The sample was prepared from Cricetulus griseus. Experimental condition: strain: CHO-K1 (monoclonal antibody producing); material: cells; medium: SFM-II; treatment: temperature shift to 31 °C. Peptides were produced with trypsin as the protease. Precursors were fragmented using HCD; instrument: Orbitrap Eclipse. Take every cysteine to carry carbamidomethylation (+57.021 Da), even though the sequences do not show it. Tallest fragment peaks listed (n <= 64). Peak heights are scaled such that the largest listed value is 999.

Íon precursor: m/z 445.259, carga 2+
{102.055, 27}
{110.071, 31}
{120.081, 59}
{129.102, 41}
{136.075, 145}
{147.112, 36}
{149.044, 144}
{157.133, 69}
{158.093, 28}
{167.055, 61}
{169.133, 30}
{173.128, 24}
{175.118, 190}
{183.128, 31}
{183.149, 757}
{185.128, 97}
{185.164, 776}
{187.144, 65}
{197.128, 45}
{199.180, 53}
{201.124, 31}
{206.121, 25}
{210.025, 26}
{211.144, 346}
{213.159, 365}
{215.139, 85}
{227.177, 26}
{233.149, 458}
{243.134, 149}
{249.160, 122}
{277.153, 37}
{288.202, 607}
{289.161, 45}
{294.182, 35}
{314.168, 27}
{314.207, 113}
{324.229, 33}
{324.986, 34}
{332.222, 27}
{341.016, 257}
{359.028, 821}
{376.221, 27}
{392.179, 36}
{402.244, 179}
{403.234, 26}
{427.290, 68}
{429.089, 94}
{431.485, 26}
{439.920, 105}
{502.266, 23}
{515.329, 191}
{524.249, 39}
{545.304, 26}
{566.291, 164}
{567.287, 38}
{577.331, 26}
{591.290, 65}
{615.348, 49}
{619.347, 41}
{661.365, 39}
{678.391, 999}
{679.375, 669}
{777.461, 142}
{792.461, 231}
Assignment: PIIYDIR
Certainty: 99%
PTMs: none
Molecular formula: C42H68N10O11
Theoretical neutral mass: 888.5069 Da
Intensity explained: 34%
Bond coverage: 6 of 6
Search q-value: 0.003
Ions assigned: 175.12 -> y1+, 288.20 -> y2+, 403.23 -> y3+, 566.29 -> y4+, 679.38 -> y5+, 792.46 -> y6+, 211.14 -> b2+, 324.23 -> b3+, 158.09 -> y1-NH3+, 661.37 -> y5-H2O+, 183.15 -> a2+, 392.18 -> int. IYD, 136.08 -> Y immonium